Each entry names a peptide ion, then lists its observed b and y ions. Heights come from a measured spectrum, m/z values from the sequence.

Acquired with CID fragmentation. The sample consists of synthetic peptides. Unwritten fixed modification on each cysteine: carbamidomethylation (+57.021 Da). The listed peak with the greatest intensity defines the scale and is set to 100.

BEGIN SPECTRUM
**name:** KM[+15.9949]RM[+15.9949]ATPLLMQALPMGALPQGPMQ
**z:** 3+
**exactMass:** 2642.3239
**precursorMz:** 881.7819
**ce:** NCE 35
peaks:
276.138:1 <b2>,
278.117:1 <y2>,
290.141:1 <b4++>,
325.659:1 <b5++>,
375.170:2 <y3>,
376.183:2 <b6++>,
424.710:1 <b7++>,
432.191:5 <y4>,
432.239:5 <b3>,
481.252:2 <b8++>,
537.794:5 <b9++>,
560.250:1 <y5>,
579.274:1 <b4>,
603.314:6 <b10++>,
650.311:1 <b5>,
657.302:38 <y6>,
667.343:5 <b11++>,
702.862:9 <b12++>,
751.359:14 <b6>,
759.404:62 <b13++>,
770.387:5 <y7>,
807.930:1 <b14++>,
841.424:3 <y8>,
848.412:1 <b7>,
873.450:1 <b15++>,
898.445:1 <y9>,
901.961:2 <b16++>,
937.480:11 <b17++>,
994.022:100 <b18++>,
1029.486:1 <y10>,
1042.548:3 <b19++>,
1074.580:4 <b9>,
1106.577:26 <b20++>,
1126.538:30 <y11>,
1135.088:23 <b21++>,
1183.614:1 <b22++>,
1184.604:1 <y22++>,
1205.620:1 <b10>,
1239.622:4 <y12>,
1249.135:17 <b23++>,
1310.660:3 <y13>,
1333.679:1 <b11>,
1404.716:1 <b12>,
1438.718:2 <y14>,
1517.800:1 <b13>,
1569.759:2 <y15>,
1682.843:1 <y16>,
1892.979:1 <y18>
END SPECTRUM

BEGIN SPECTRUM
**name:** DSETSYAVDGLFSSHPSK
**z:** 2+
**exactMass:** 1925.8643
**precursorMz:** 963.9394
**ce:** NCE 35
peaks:
331.198:19 <y3>,
332.109:2 <b3>,
433.157:4 <b4>,
468.257:6 <y4>,
480.251:1 <y9++>,
520.189:3 <b5>,
555.289:9 <y5>,
587.299:1 <y11++>,
642.321:24 <y6>,
683.252:4 <b6>,
704.349:4 <y13++>,
747.865:11 <y14++>,
754.289:18 <b7>,
789.389:45 <y7>,
798.389:26 <y15++>,
798.844:26 <b15++>,
847.371:2 <b16++>,
853.357:11 <b8>,
862.910:8 <y16++>,
890.887:5 <b17++>,
902.473:11 <y8>,
906.426:23 <y17++>,
959.495:1 <y9>,
968.384:1 <b9>,
1025.406:3 <b10>,
1074.521:100 <y10>,
1138.490:7 <b11>,
1173.590:70 <y11>,
1244.627:76 <y12>,
1285.558:6 <b12>,
1372.590:4 <b13>,
1407.690:33 <y13>,
1459.622:4 <b14>,
1494.722:17 <y14>,
1595.770:3 <y15>,
1596.681:38 <b15>,
1693.734:2 <b16>,
1724.813:1 <y16>,
1780.766:3 <b17>
END SPECTRUM

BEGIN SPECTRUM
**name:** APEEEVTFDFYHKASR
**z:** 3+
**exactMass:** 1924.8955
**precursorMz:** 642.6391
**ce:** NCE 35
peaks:
231.145:1 <y4++>,
262.151:2 <y2>,
298.140:5 <b3>,
299.675:9 <y5++>,
333.188:5 <y3>,
381.206:4 <y6++>,
427.182:6 <b4>,
454.741:33 <y7++>,
461.283:10 <y4>,
512.254:12 <y8++>,
556.225:15 <b5>,
585.788:28 <y9++>,
598.342:25 <y5>,
636.312:48 <y10++>,
655.293:4 <b6>,
685.846:49 <y11++>,
733.317:4 <b12++>,
750.367:51 <y12++>,
756.341:4 <b7>,
761.405:4 <y6>,
797.365:5 <b13++>,
814.889:77 <y13++>,
876.399:4 <b15++>,
879.410:100 <y14++>,
903.409:2 <b8>,
908.474:4 <y7>,
927.936:14 <y15++>,
1018.436:9 <b9>,
1023.501:6 <y8>,
1165.505:1 <b10>,
1170.569:1 <y9>,
1271.617:1 <y10>,
1328.568:1 <b11>,
1370.685:1 <y11>
END SPECTRUM

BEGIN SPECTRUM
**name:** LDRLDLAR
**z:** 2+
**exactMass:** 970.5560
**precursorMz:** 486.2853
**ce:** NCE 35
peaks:
175.119:13 <y1>,
229.118:3 <b2>,
246.156:2 <y2>,
294.179:1 <y5++>,
307.169:1 <b5++>,
359.240:58 <y3>,
363.711:5 <b6++>,
372.230:100 <y6++>,
385.219:12 <b3>,
399.229:1 <b7++>,
429.743:2 <y7++>,
474.267:6 <y4>,
498.303:1 <b4>,
587.351:10 <y5>,
613.330:55 <b5>,
726.414:9 <b6>,
743.452:1 <y6>,
797.452:18 <b7>,
858.479:1 <y7>
END SPECTRUM

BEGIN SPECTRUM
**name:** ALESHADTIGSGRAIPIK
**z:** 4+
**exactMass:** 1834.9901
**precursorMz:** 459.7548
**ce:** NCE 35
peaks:
147.113:1 <y1>,
179.128:1 <y3++>,
185.128:6 <b2>,
233.162:1 <y6+++>,
252.169:1 <y7+++>,
260.197:1 <y2>,
269.635:1 <b5++>,
271.189:1 <y5++>,
281.180:1 <y8+++>,
305.153:1 <b6++>,
314.171:1 <b3>,
337.882:1 <y10+++>,
349.240:1 <y6++>,
357.250:1 <y3>,
362.667:1 <b7++>,
371.564:1 <y11+++>,
377.750:1 <y7++>,
401.203:1 <b4>,
413.190:1 <b8++>,
421.266:1 <y8++>,
432.549:1 <b13+++>,
433.586:1 <y13+++>,
449.777:10 <y9++>,
456.229:1 <b14+++>,
469.733:1 <b9++>,
470.334:1 <y4>,
479.272:3 <y14+++>,
493.923:1 <b15+++>,
498.243:1 <b10++>,
506.319:2 <y10++>,
508.283:10 <y15+++>,
526.274:1 <b16+++>,
538.262:1 <b5>,
541.371:1 <y5>,
541.759:1 <b11++>,
551.297:100 <y16+++>,
556.843:3 <y11++>,
563.969:1 <b17+++>,
570.270:1 <b12++>,
588.992:9 <y17+++>,
609.299:1 <b6>,
614.356:1 <y12++>,
648.321:1 <b13++>,
649.875:1 <y13++>,
683.839:1 <b14++>,
697.472:1 <y6>,
718.404:1 <y14++>,
724.326:1 <b7>,
740.381:1 <b15++>,
761.920:1 <y15++>,
825.374:1 <b8>,
826.442:1 <y16++>,
841.525:1 <y8>,
898.547:1 <y9>,
938.458:1 <b9>,
1082.511:1 <b11>,
1295.634:1 <b13>
END SPECTRUM